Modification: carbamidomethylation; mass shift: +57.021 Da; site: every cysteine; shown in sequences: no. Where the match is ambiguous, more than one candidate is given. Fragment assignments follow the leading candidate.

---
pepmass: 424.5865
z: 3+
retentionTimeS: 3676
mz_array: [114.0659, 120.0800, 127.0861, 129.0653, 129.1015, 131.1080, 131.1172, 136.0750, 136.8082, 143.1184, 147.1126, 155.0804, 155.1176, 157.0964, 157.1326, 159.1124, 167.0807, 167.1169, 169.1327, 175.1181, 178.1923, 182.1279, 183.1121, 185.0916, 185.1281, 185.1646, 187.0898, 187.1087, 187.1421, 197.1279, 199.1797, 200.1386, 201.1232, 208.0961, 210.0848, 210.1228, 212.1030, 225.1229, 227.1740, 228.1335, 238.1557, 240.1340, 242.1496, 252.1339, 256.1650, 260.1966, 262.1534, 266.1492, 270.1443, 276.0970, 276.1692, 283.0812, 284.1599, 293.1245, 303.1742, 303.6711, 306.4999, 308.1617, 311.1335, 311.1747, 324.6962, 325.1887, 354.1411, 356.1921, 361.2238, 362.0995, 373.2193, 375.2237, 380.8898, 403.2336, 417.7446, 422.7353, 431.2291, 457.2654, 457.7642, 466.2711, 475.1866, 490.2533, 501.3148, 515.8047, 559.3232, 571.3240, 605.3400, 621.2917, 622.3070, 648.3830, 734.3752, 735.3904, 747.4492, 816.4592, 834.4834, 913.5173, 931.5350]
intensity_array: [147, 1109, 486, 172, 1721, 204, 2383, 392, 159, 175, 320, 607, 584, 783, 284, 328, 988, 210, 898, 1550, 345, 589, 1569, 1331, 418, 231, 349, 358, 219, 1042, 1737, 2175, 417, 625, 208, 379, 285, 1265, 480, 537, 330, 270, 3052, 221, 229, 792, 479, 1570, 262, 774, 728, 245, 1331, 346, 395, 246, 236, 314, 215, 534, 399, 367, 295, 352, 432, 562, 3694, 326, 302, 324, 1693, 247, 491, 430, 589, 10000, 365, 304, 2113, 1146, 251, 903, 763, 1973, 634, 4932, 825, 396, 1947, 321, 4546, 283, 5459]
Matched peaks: y1 +R 175.12, y2 +T 276.17, y3 +P 373.22, y4 +K 501.31, y5 +F 648.38, y5^2 324.70, y6 +V 747.45, y7 +S 834.48, y7^2 417.74, y8 +P 931.54, y8^2 466.27, y9^2 +V 515.80, b2 +LQ 242.15, y3-NH3 356.19, y8-H2O 913.52, y8-H2O^2 457.27, y10-NH3^2 571.32, b2-NH3 225.12, int PS-CO 157.10, int SV-CO 159.11, int PS-H2O 167.08, int VP-CO 169.13, int PS 185.09, int SV 187.11, int VP 197.13, int QV-CO 200.14, int QV 228.13, int VPS-H2O 266.15, int VPS 284.16, int QVP 325.19, int PSVF 431.23, int PSVFK 559.32, imm F 120.08
Suggested sequence: LQVPSVFKPTR
Probability correct: 99%
PTMs: none
Elemental formula: C59H98N16O15
Share of listed intensity explained: 66%
Observed mass: 1270.738 Da
Residues whose order the peaks leave open: L1-Q2

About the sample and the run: The sample comes from Homo sapiens. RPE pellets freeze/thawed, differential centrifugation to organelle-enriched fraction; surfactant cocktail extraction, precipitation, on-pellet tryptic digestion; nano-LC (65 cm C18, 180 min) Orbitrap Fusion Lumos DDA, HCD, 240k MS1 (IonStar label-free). Sample conditions: material: retinal pigment epithelium, organelle-enriched fraction; clinical group: no AMD (Minnesota Grading System stage 1). Digestion was done with trypsin. MS/MS acquired on Orbitrap Fusion Lumos.